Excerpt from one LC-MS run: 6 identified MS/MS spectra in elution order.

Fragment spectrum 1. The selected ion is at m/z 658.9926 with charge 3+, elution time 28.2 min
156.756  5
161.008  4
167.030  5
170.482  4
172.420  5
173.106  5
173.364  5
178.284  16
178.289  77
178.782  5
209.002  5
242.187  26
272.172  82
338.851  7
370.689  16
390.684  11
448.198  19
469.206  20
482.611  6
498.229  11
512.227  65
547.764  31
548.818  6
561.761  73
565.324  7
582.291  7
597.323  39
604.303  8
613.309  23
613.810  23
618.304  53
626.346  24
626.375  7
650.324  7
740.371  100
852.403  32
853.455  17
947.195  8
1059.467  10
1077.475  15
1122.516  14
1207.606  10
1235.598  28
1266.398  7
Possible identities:
- C(cam)GTRHPADQVIPQQDPR (prob. 90%)
Precursor neutral mass: 1973.956 Da
Peak annotations:
272.172 → y2
740.371 → y6
370.689 → y6++
853.455 → y7
390.684 → b7++
448.198 → b8++
512.227 → b9++
1122.516 → b10
561.761 → b10++
1235.598 → b11
618.304 → b11++
852.403 → b15++
498.229 → y4-NH3
1207.606 → a11
469.206 → int PQQD

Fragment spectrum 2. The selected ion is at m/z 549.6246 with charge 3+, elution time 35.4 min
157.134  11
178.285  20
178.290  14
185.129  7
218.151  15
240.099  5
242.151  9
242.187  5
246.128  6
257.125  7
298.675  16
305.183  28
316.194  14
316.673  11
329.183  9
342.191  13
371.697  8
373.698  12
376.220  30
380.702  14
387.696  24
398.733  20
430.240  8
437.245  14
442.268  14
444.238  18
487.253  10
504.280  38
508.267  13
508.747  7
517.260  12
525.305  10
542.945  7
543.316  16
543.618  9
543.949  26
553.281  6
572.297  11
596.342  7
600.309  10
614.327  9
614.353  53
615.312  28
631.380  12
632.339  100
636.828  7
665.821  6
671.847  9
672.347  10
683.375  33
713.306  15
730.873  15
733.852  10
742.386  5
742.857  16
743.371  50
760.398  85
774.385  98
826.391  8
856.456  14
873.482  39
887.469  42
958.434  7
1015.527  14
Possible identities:
- KAELTAC(cam)LQQQASAK (prob. 99%)
Precursor neutral mass: 1645.852 Da
Peak annotations:
218.151 → y2
305.183 → y3
376.220 → y4
504.280 → y5
632.339 → y6
316.673 → y6++
760.398 → y7
380.702 → y7++
873.482 → y8
437.245 → y8++
517.260 → y9++
329.183 → b3
442.268 → b4
543.316 → b5
614.353 → b6
774.385 → b7
387.696 → b7++
887.469 → b8
444.238 → b8++
1015.527 → b9
508.267 → b9++
572.297 → b10++
671.847 → b12++
487.253 → y5-NH3
614.327 → y6-H2O
615.312 → y6-NH3
742.386 → y7-H2O
743.371 → y7-NH3
371.697 → y7-H2O++
856.456 → y8-NH3
508.747 → y9-NH3++
525.305 → b5-H2O
596.342 → b6-H2O
298.675 → b6-H2O++
543.618 → parent-H2O+++
543.949 → parent-NH3+++
242.151 → int LQ
257.125 → int QQ
672.347 → b12++ 13C

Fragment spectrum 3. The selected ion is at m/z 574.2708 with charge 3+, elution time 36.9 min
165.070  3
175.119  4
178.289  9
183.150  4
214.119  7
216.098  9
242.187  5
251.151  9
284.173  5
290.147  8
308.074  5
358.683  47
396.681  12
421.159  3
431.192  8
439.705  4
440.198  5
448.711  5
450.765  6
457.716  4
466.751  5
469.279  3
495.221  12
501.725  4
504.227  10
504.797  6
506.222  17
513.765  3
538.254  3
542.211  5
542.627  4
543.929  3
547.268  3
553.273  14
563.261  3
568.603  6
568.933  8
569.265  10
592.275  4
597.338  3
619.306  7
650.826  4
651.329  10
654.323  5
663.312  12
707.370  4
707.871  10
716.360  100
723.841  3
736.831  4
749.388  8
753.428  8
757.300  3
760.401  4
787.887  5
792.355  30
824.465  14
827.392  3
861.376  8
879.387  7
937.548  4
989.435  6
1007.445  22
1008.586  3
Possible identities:
- M(ox)C(cam)IFQHQYLAEHK (prob. 90%)
Precursor neutral mass: 1719.791 Da
Peak annotations:
284.173 → y2
597.338 → y5
760.401 → y6
650.826 → y10++
707.370 → y11++
308.074 → b2
421.159 → b3
504.227 → b4-CH4SO
Further peaks fit a co-eluting peptide: LHPEDAESQPLTDDR, 3+, precursor 574.94. Ions: y1 175.119, b2 251.151, y2 290.147, y4 506.222, b5 592.275, y5 619.306, b6 663.312, y6 716.360, b7 792.355, b8 879.387, b9 1007.445

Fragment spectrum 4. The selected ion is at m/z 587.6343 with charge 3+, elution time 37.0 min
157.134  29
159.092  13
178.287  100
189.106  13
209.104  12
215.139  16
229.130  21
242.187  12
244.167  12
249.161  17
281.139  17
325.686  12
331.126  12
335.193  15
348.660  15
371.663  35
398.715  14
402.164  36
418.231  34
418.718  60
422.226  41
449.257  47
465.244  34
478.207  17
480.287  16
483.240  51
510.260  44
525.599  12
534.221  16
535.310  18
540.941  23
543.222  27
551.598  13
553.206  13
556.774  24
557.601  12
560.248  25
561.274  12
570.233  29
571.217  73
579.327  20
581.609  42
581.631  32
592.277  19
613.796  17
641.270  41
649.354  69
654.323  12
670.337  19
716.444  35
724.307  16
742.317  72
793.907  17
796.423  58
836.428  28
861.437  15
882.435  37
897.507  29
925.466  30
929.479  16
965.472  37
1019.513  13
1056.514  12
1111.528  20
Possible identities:
- KAHEIAGEEFNLSSTK (prob. 99%)
Precursor neutral mass: 1759.881 Da
Peak annotations:
335.193 → y3
422.226 → y4
535.310 → y5
649.354 → y6
796.423 → y7
398.715 → y7++
925.466 → y8
1111.528 → y10
579.327 → b5
325.686 → b6++
836.428 → b8
418.718 → b8++
965.472 → b9
483.240 → b9++
556.774 → b10++
613.796 → b11++
670.337 → b12++
581.631 → parent-H2O+++

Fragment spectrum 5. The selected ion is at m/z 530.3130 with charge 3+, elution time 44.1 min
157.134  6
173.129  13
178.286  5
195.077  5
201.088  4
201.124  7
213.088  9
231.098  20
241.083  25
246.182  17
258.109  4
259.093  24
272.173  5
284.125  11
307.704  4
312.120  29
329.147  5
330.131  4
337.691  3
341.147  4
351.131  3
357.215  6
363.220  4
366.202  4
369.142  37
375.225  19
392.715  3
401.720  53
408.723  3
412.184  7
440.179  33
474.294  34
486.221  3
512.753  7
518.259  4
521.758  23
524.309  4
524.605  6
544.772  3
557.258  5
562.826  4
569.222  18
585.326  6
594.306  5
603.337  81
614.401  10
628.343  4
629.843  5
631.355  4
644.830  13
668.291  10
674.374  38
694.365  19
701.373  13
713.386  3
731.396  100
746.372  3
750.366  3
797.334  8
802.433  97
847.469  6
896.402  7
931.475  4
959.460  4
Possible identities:
- ITLHGPLDQPTLKR (prob. 90%)
Precursor neutral mass: 1587.917 Da
Peak annotations:
614.401 → y5
307.704 → y5++
562.826 → y10++
631.355 → y11++
847.469 → b8
363.220 → y6-NH3++
524.309 → parent-H2O+++

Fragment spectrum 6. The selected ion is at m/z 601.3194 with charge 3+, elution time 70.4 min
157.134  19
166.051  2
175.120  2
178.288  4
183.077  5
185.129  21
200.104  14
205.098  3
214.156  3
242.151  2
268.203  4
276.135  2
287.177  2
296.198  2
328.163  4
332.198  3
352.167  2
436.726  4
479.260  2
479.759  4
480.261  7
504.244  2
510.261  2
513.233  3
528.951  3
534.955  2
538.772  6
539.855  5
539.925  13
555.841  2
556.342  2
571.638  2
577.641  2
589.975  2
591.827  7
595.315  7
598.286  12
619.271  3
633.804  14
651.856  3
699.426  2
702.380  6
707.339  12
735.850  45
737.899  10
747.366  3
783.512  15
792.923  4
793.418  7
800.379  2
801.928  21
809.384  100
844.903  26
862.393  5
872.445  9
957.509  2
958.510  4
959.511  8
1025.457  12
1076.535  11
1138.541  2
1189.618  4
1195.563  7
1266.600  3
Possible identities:
- AQQATLLGFPHYAAWK (prob. 99%)
Precursor neutral mass: 1800.936 Da
Peak annotations:
872.445 → y7
436.726 → y7++
510.261 → y8++
1076.535 → y9
538.772 → y9++
1189.618 → y10
595.315 → y10++
651.856 → y11++
702.380 → y12++
737.899 → y13++
801.928 → y14++
534.955 → y14+++
577.641 → y15+++
200.104 → b2
328.163 → b3
792.923 → y14-H2O++
793.418 → y14-NH3++
183.077 → b2-NH3
Further peaks fit a co-eluting peptide: LAFGFAGIYDKDEAER, 3+, precursor 601.30. Ions: y1 175.120, b2 185.129, b3 332.198, y4 504.244, y5 619.271, y6 747.366, y7 862.393, y8 1025.457, y9 1138.541, y10 1195.563, y11 1266.600

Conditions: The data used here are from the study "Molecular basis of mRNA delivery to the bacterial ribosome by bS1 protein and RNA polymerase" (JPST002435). Derived from Escherichia coli. The study examines how the 30S ribosomal subunit is recruited to mRNAs by ribosomal protein bS1 and RNA polymerase, combining cryo-EM, single-molecule fluorescence and whole-cell cross-linking mass spectrometry. These runs are peptide size-exclusion fractions of one cross-linked E. coli sample enriched by RNA polymerase (RpoB) pull-down, each injected once or twice. Conditions of this sample: fraction: peptide SEC fraction 11. Digestion enzyme: trypsin. The instrument in this experiment was Orbitrap Fusion Lumos; ions were fragmented by HCD.